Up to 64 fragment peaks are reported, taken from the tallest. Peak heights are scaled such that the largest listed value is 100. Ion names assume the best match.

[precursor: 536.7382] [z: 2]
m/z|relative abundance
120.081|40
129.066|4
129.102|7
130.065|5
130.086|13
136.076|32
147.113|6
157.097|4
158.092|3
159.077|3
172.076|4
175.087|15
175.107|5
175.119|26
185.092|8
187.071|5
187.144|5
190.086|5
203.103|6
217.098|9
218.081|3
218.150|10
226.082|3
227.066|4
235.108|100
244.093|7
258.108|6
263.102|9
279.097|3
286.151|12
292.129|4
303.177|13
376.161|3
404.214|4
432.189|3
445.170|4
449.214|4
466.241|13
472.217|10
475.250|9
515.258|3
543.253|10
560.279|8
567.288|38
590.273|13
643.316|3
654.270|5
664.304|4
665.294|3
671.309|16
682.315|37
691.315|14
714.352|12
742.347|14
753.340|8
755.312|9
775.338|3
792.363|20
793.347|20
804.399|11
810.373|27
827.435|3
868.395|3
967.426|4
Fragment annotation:
* 175.119 = y1
* 303.177 = y2
* 466.241 = y3
* 567.288 = y4
* 682.315 = y5
* 810.373 = y6
* 263.102 = b2
* 158.092 = y1-NH3
* 286.151 = y2-NH3
* 449.214 = y3-NH3
* 664.304 = y5-H2O
* 665.294 = y5-NH3
* 792.363 = y6-H2O
* 793.347 = y6-NH3
* 235.108 = a2
* 244.093 = internal QD
* 292.129 = internal YQ
* 120.081 = imm(F)
* 136.076 = imm(Y)
Plausible peptides:
1. DFQDTYQR [0.99]
Mods: none; Elemental formula: C46H65N13O17; Precursor mass error: -0.3 ppm

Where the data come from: Organisms in this study: Spodoptera frugiperda and Trichoplusia ni. The sample: strain: Sf21; material: cells; extract: tryptic peptides, high pH reversed-phase prefractionated; method: MaxQuant Andromeda peak list, HCD FTMS. The proteins had been digested by trypsin. Fragment peaks have been charge-reduced to 1+ wherever their charge could be determined.